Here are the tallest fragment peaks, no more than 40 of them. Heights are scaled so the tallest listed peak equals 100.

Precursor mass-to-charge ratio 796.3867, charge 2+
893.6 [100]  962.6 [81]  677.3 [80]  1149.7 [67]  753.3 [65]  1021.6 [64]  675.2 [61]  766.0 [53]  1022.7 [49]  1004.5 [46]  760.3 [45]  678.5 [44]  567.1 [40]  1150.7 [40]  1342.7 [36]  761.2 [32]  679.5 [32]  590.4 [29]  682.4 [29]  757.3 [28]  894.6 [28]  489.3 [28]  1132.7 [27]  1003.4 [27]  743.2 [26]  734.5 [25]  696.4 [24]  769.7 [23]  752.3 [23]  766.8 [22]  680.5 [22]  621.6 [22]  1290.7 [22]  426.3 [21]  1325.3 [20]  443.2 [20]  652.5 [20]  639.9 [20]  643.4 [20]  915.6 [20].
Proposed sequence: AEAK(+43.01)QQSESTGSIGR
Confidence: high, 85%
Other contenders: none of these - very low, 15%
Modifications: carbamylation on K4
Molecular formula: C62H106N22O27
Error: -0.6 ppm
Backbone bonds with an ion: 7 of 14
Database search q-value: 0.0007
Observed mass: 1590.759 Da
Order taken from the database: A1-E2, A3-K4, S7-E8, G11-R15
Fragment matches: 426.3 b4-NH3, 443.2 b4, 489.3 y5, 590.4 y6, 677.3 y7, 678.5 y7 isotope, 682.4 b6-NH3, 696.4 y13 2+, 893.6 y9, 894.6 y9 isotope, 1021.6 y10, 1022.7 y10 isotope, 1149.7 y11, 1150.7 y11 isotope, 1342.7 b13-H2O

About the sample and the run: Species listed for the study: Triticum aestivum and [Pennisetum] glaucum subsp. monodii. The sample: extract: total protein, SDS-PAGE pre-fractionated, in-gel tryptic digest. The enzyme used for digestion was trypsin. Note that the data were acquired on LTQ Orbitrap Elite with CID fragmentation. Fragment masses are of low resolution, good to about 0.5 m/z.